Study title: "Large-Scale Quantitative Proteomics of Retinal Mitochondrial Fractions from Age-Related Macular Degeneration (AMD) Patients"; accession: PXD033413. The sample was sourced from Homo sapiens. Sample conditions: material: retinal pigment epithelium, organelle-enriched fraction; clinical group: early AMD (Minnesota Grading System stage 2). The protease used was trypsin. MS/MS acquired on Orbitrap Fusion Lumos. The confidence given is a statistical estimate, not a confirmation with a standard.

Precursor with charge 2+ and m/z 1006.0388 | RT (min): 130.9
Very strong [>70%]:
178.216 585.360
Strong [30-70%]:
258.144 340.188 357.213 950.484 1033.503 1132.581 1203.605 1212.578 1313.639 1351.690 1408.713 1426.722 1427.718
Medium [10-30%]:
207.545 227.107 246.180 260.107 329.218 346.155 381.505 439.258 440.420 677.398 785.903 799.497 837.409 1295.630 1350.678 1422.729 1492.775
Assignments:
ion	m/z
y2	246.180
b3	258.144
a4	329.218
internal-PLE	340.188
b4	357.213
internal-PLEV	439.258
y5	585.360
y7	799.497
b8	837.409
b9	950.484
b11	1212.578
b12-H2O	1295.630
b12	1313.639
b13-H2O	1408.713
b13	1426.722
b13 iso1	1427.718
Possible identities:
1. SGLVVEDHLFDTLPLEVK [fairly high]
Mass error: -2.1 ppm
Share of listed intensity explained: 59%